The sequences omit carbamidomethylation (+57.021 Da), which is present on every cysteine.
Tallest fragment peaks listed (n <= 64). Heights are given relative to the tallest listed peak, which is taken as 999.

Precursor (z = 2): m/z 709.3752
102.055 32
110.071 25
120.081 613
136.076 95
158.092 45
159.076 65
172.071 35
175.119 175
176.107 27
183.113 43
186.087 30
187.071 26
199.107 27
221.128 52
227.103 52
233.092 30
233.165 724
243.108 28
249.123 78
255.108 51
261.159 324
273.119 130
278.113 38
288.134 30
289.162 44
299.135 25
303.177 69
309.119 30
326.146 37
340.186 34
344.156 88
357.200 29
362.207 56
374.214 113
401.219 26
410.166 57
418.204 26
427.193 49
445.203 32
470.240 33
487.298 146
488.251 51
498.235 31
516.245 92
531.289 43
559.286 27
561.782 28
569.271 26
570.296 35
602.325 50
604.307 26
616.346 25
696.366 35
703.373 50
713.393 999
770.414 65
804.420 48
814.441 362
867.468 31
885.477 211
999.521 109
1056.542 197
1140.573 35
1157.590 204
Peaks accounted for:
m/z 175.119: y1 +R
m/z 303.177: y2 +Q
m/z 374.214: y3 +A
m/z 487.298: y4 +L
m/z 616.346: y5 +E
m/z 713.393: y6 +P
m/z 357.200: y6++
m/z 814.441: y7 +T
m/z 885.477: y8 +A
m/z 999.521: y9 +N
m/z 1056.542: y10 +G
m/z 1157.590: y11 +T
m/z 261.159: b2 +LF
m/z 362.207: b3 +T
m/z 604.307: b6 +GNA
m/z 158.092: y1-NH3
m/z 696.366: y6-NH3
m/z 867.468: y8-H2O
m/z 1140.573: y11-NH3
m/z 570.296: y11-H2O++
m/z 401.219: b4-H2O
m/z 516.245: b5-NH3
m/z 233.165: a2
m/z 159.076: TG internal
m/z 172.071: GN internal
m/z 186.087: NA internal
m/z 199.107: TP internal
m/z 221.128: FT-CO internal
m/z 227.103: PE internal
m/z 243.108: GNA internal
m/z 249.123: FT internal
m/z 255.108: TGN-H2O internal
m/z 273.119: TGN internal
m/z 340.186: PEL internal
m/z 344.156: TGNA internal
m/z 102.055: imm E
m/z 120.081: imm F
Peptide call: LFTGNATPELAQR
Certainty: 0.99
Modified residues: none
Molecular formula: C62H100N18O20
Precursor error: -0.2 ppm
Intensity explained: 83%
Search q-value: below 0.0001
Protein match: Ribose-phosphate pyrophosphokinase (prs, B6EHH1)
Position in protein: 23-35
Species: Aliivibrio salmonicida
Neutral mass: 1416.736 Da
Order not shown by the fragments: L1-F2

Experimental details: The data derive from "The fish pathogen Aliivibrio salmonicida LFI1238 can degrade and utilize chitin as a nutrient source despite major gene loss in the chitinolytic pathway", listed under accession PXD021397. The origin of the sample is Aliivibrio salmonicida LFI1238. Conditions of this sample: strain: LFI1238; medium: minimal medium with 1% beta-chitin as sole carbon source; time: mid-exponential phase. Enzyme: trypsin. The fragmentation method was HCD, and the measurements were made on Q Exactive.